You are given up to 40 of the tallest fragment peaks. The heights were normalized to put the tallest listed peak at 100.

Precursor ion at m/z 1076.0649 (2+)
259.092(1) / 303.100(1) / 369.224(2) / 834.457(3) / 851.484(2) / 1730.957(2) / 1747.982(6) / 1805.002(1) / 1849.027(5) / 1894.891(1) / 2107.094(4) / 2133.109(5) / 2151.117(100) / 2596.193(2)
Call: (ac)-METPGASASSLLLPAASRPPR, probability 0.60
Annotated peaks: 2151.117: parent | 1747.982: y_18 | 1849.027: y_19 | 834.457: y_8-NH3 | 851.484: y_8 | 369.224: y_3 | 1730.957: y_18-NH3 | 303.100: b_2

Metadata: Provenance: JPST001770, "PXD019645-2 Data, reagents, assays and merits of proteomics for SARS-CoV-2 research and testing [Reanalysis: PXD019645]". The peptides come from proteins digested with trypsin. Acquisition instrument: Orbitrap Fusion Lumos.